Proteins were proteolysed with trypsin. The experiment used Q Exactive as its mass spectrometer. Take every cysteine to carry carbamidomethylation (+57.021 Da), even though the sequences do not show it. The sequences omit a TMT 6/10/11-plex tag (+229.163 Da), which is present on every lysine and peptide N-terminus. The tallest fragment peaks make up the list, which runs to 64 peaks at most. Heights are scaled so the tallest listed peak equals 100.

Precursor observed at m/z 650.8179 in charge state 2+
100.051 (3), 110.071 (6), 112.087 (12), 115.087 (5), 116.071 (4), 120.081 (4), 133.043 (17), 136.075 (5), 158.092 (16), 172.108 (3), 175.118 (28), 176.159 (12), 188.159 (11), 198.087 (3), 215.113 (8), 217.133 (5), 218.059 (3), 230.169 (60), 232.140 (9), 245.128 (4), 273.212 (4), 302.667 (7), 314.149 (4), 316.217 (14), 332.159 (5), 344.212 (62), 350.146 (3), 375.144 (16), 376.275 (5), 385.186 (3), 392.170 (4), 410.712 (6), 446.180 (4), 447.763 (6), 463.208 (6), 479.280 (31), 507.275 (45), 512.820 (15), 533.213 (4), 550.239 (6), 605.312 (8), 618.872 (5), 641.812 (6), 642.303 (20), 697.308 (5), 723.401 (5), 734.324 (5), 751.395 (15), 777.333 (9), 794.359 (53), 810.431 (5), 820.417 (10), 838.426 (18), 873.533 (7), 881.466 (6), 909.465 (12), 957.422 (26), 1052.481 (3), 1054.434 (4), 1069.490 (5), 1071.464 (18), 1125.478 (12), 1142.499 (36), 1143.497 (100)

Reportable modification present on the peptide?
No, none to report.

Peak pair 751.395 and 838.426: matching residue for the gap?
Gap 87.031: serine (S), residue mass 87.032.

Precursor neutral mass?
A neutral mass of 1299.621 Da follows from (m/z − 1.00728) × 2.

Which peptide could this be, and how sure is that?
NYPFSACGR, 0.99

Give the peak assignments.
344.212 is b1; 230.169 is whole tag; 794.359 is y7; 507.275 is b2; 479.280 is a2; 175.118 is y1; 957.422 is y8; 642.303 is parent-NH3 2+; 838.426 is b5; 133.043 is Imm-C(cam); 375.144 is y3-NH3; 158.092 is y1-NH3; 751.395 is b4; 316.217 is a1; 112.087 is Imm-R-NH3; 909.465 is b6; 820.417 is b5-H2O; 777.333 is y7-NH3; 232.140 is y2; 215.113 is y2-NH3; 641.812 is parent-H2O 2+; 881.466 is a6; 463.208 is y4; 550.239 is y5; 1069.490 is b7; 810.431 is a5; 136.075 is Imm-Y; 723.401 is a4; 217.133 is internal PF-CO; 697.308 is y6; 332.159 is internal PFS; 245.128 is internal PF; 120.081 is Imm-F; 392.170 is y3; 446.180 is y4-NH3; 533.213 is y5-NH3; 314.149 is internal PFS-H2O; 218.059 is internal CG

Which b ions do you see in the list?
b1, b2, b4, b5, b6 and b7.

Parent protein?
L-fucose kinase (NEMVEDRAFT_v1g168454, A7SAS0), residues 97 to 105.

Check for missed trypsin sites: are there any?
No site was missed.

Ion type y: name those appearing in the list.
y1, y2, y3, y4, y5, y6, y7 and y8.